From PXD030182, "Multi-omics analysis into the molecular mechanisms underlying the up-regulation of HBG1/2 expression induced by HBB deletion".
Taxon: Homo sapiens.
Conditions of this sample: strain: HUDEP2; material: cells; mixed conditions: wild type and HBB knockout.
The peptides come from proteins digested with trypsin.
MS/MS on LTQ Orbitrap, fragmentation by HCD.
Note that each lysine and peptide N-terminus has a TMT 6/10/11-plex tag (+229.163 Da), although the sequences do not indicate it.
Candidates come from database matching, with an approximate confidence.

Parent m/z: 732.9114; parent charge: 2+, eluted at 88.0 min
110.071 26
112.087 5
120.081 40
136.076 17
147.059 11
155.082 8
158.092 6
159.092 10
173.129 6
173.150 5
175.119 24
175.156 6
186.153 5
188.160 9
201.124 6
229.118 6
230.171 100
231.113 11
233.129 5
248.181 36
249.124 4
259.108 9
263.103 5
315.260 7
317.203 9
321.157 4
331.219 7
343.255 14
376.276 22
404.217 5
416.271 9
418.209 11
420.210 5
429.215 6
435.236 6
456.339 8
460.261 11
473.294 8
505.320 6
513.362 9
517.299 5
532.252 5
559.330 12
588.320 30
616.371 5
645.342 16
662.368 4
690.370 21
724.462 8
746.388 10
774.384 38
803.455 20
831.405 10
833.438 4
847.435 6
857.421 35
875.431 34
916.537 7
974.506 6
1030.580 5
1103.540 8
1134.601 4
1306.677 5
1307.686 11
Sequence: TEVMLLNPYR (prob. 99%)
Formula: C63[13C]4H110N15[15N]O18S
Error: +5.0 ppm
Backbone bonds with an ion: 8 of 9
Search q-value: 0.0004
Organism: Homo sapiens
Observed mass: 1463.808 Da
Peak assignments: 175.119 y1 | 435.236 y3 | 662.368 y5 | 1134.601 y9 | 331.219 b1 | 460.261 b2 | 559.330 b3 | 690.370 b4 | 803.455 b5 | 916.537 b6 | 1030.580 b7 | 158.092 y1-NH3 | 321.157 y2-NH3 | 418.209 y3-NH3 | 532.252 y4-NH3 | 645.342 y5-NH3 | 112.087 immonium R-NH3 | 136.076 immonium Y | 230.171 intact tag